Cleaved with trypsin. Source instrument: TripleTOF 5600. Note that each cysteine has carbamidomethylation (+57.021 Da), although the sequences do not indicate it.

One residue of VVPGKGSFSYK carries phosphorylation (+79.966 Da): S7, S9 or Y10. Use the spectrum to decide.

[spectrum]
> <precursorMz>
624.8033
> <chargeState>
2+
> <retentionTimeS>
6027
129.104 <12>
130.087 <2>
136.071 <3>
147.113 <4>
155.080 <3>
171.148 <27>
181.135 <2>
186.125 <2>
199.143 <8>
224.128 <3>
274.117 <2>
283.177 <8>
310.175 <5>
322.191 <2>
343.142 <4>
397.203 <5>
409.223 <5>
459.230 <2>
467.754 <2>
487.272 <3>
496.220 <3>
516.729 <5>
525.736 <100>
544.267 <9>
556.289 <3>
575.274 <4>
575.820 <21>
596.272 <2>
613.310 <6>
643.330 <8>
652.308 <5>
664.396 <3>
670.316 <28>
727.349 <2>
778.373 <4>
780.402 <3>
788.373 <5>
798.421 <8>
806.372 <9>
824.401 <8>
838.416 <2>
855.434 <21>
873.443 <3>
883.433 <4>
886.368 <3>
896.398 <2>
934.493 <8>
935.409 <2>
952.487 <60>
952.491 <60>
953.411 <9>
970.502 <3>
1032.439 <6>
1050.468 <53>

The site turns out to be S7: VVPGKGS(+79.97)FSYK. Evidence: y3 at 397.203 and y4 at 544.267. Fits S7. Does not fit S9. The signal assigned to y2 at 310.175, y3 at 397.203 and y4 at 544.267 is compatible with S7 and not with Y10.

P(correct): 95%
Assignments:
147.11  y1
310.18  y2
397.20  y3
544.27  y4
896.40  y7
953.41  y8
1050.47  y9
525.74  y9++
575.27  y10++
199.14  b2
130.09  y1-NH3
613.31  y5-H3PO4
670.32  y6-H3PO4
798.42  y7-H3PO4
855.43  y8-H3PO4
935.41  y8-H2O
952.49  y9-H3PO4
1032.44  y9-H2O
516.73  y9-H2O++
181.14  b2-H2O
171.15  a2
575.82  precursor-H3PO4++
155.08  int(PG)
186.13  int(GK)
283.18  int(PGK)